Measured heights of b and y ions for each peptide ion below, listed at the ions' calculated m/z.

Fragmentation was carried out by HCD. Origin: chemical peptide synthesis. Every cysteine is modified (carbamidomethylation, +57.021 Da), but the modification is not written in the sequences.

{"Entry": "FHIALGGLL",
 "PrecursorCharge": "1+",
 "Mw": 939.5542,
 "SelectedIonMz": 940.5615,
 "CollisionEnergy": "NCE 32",
 "peakList": [[245.186, 2, "y2"], [285.135, 100, "b2"], [398.219, 76, "b3"], [469.256, 47, "b4"], [582.340, 13, "b5"], [639.361, 6, "b6"], [696.383, 14, "b7"], [809.467, 8, "b8"]]}

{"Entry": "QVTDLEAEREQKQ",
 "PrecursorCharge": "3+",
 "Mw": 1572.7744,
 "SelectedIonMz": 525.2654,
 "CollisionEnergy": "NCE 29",
 "peakList": [[138.089, 1, "y2++"], [147.076, 38, "y1"], [228.134, 13, "b2"], [275.171, 10, "y2"], [329.182, 1, "b3"], [344.690, 4, "y5++"], [403.230, 4, "y3"], [409.212, 2, "y6++"], [444.209, 2, "b4"], [444.730, 31, "y7++"], [509.252, 57, "y8++"], [532.273, 1, "y4"], [557.293, 6, "b5"], [565.794, 71, "y9++"], [586.283, 1, "b10++"], [623.307, 58, "y10++"], [650.312, 2, "b11++"], [673.831, 100, "y11++"], [688.374, 4, "y5"], [714.360, 3, "b12++"], [723.365, 7, "y12++"], [817.416, 3, "y6"], [888.453, 6, "y7"], [1017.496, 4, "y8"], [1130.580, 1, "y9"], [1171.559, 1, "b10"], [1299.618, 1, "b11"]]}

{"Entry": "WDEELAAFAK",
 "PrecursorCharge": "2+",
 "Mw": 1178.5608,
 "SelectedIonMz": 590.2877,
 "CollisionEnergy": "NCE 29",
 "peakList": [[147.113, 25, "y1"], [218.150, 29, "y2"], [302.114, 31, "b2"], [365.218, 33, "y3"], [431.156, 10, "b3"], [436.255, 46, "y4"], [507.293, 67, "y5"], [560.199, 8, "b4"], [620.377, 59, "y6"], [749.419, 56, "y7"], [878.462, 98, "y8"], [993.489, 100, "y9"]]}

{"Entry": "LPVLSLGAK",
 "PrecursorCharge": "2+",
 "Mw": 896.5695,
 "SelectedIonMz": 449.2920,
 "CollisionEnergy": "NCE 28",
 "peakList": [[147.113, 2, "y1"], [211.144, 8, "b2"], [218.150, 1, "y2"], [275.171, 1, "y3"], [310.213, 4, "b3"], [344.224, 1, "y7++"], [388.255, 1, "y4"], [392.750, 100, "y8++"], [423.297, 1, "b4"], [475.287, 6, "y5"], [588.372, 18, "y6"], [687.440, 21, "y7"], [784.493, 15, "y8"]]}

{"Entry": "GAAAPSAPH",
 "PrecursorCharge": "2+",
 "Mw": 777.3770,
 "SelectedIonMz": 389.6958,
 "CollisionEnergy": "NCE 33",
 "peakList": [[129.066, 36, "b2"], [156.077, 39, "y1"], [200.103, 75, "b3"], [253.130, 100, "y2"], [254.629, 39, "y5++"], [271.140, 4, "b4"], [290.148, 1, "y6++"], [324.167, 12, "y3"], [411.199, 18, "y4"], [508.251, 37, "y5"], [579.289, 4, "y6"], [650.326, 2, "y7"]]}

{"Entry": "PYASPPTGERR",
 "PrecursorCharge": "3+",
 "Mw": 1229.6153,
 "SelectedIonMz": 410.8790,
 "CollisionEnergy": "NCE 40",
 "peakList": [[175.119, 100, "y1"], [261.123, 16, "b2"], [358.196, 35, "y6++"], [406.722, 61, "y7++"], [450.238, 27, "y8++"], [485.757, 17, "y9++"], [618.332, 8, "y5"], [715.385, 23, "y6"], [812.437, 7, "y7"]]}

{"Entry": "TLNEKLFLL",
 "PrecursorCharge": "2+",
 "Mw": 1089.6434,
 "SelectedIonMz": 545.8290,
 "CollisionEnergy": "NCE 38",
 "peakList": [[132.102, 100, "y1"], [215.139, 84, "b2"], [245.186, 45, "y2"], [329.182, 15, "b3"], [458.225, 19, "b4"], [586.320, 20, "b5"], [633.433, 22, "y5"], [699.404, 63, "b6"], [762.476, 13, "y6"], [846.472, 47, "b7"], [876.519, 23, "y7"], [959.556, 5, "b8"]]}

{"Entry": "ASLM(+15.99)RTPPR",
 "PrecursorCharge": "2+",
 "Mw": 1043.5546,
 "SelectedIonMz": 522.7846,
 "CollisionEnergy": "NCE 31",
 "peakList": [[159.076, 3, "b2"], [175.119, 14, "y1"], [272.172, 100, "y2"], [313.690, 1, "y5++"], [338.676, 1, "b6++"], [369.224, 23, "y3"], [387.202, 2, "b7++"], [387.208, 2, "y6++"], [470.272, 10, "y4"], [575.297, 2, "b5"], [676.345, 6, "b6"], [773.397, 14, "b7"]]}

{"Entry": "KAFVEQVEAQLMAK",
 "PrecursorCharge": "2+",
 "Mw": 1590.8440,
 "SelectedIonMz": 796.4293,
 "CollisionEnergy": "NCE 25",
 "peakList": [[147.113, 33, "y1"], [200.139, 33, "b2"], [218.150, 50, "y2"], [347.208, 26, "b3"], [349.190, 44, "y3"], [446.276, 54, "b4"], [462.274, 31, "y4"], [501.766, 7, "b9++"], [565.796, 27, "b10++"], [575.319, 39, "b5"], [590.333, 15, "y5"], [622.338, 39, "b11++"], [623.329, 13, "y11++"], [661.370, 41, "y6"], [687.858, 8, "b12++"], [696.863, 12, "y12++"], [703.377, 23, "b6"], [723.376, 8, "b13++"], [732.382, 9, "y13++"], [790.413, 77, "y7"], [802.446, 37, "b7"], [889.481, 50, "y8"], [931.488, 26, "b8"], [1002.525, 15, "b9"], [1017.540, 70, "y9"], [1130.584, 44, "b10"], [1146.582, 100, "y10"], [1243.668, 39, "b11"], [1245.651, 47, "y11"], [1374.709, 35, "b12"], [1392.719, 49, "y12"], [1445.746, 23, "b13"], [1463.756, 42, "y13"]]}

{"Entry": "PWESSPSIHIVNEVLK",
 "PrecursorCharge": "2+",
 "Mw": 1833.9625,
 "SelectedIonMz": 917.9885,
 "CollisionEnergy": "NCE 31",
 "peakList": [[147.113, 16, "y1"], [260.197, 27, "y2"], [284.139, 100, "b2"], [359.265, 10, "y3"], [413.182, 66, "b3"], [488.308, 2, "y4"], [500.214, 18, "b4"], [511.241, 11, "b9++"], [567.783, 4, "b10++"], [587.246, 16, "b5"], [602.351, 21, "y5"], [617.317, 4, "b11++"], [624.869, 9, "y11++"], [668.385, 5, "y12++"], [674.338, 8, "b12++"], [684.299, 1, "b6"], [701.419, 27, "y6"], [711.901, 3, "y13++"], [738.859, 30, "b13++"], [771.331, 2, "b7"], [776.422, 11, "y14++"], [788.394, 11, "b14++"], [814.503, 18, "y7"], [869.462, 17, "y15++"], [884.415, 6, "b8"], [951.562, 37, "y8"], [1021.474, 15, "b9"], [1134.558, 12, "b10"], [1151.678, 6, "y10"], [1233.626, 7, "b11"], [1248.731, 68, "y11"], [1335.763, 16, "y12"], [1422.795, 23, "y13"], [1476.712, 6, "b13"], [1551.838, 20, "y14"], [1575.780, 5, "b14"]]}

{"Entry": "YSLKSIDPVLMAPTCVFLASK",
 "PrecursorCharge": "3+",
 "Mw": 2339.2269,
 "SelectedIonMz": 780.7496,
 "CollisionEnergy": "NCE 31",
 "peakList": [[147.113, 9, "y1"], [234.145, 9, "y2"], [251.103, 5, "b2"], [305.182, 7, "y3"], [418.266, 6, "y4"], [452.742, 34, "b8++"], [502.277, 15, "b9++"], [511.771, 41, "y9++"], [547.289, 11, "y10++"], [558.819, 23, "b10++"], [565.334, 12, "y5"], [579.314, 2, "b5"], [624.339, 2, "b11++"], [664.403, 6, "y6"], [669.351, 2, "y12++"], [692.398, 4, "b6"], [807.425, 31, "b7"], [824.433, 13, "y7"], [904.477, 12, "b8"], [925.481, 11, "y8"], [1003.546, 70, "b9"], [1022.534, 100, "y9"], [1093.571, 22, "y10"], [1116.630, 33, "b10"], [1224.612, 15, "y11"], [1247.670, 2, "b11"], [1318.708, 2, "b12"], [1337.696, 5, "y12"]]}